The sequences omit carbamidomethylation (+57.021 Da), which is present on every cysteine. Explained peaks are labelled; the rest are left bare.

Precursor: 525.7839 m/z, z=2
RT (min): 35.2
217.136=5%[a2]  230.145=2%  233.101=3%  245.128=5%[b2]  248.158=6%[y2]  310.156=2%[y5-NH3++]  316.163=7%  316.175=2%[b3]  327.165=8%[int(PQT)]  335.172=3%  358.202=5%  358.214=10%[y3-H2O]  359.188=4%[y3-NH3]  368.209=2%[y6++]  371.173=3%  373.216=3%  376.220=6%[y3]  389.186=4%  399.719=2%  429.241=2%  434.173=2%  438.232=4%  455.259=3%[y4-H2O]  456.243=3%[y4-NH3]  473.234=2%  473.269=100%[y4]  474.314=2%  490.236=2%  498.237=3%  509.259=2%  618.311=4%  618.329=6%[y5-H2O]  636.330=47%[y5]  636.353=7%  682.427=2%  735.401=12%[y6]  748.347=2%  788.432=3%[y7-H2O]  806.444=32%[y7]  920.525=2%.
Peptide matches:
1. MLAVYPQTK - high, 99%
Mods: none | Elemental formula: C48H79N11O13S | Calculated monoisotopic mass: 1049.5580 Da | Share of listed intensity explained: 78% | Bond coverage: 6 of 8 | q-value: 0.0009 | Residues the ladder does not order: M1-L2, T8-K9

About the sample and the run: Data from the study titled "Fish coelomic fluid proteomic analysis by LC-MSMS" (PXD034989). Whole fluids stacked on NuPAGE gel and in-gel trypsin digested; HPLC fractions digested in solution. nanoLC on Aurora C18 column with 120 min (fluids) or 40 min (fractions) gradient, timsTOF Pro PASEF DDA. Proteolysis: trypsin. MS used: timsTOF Pro.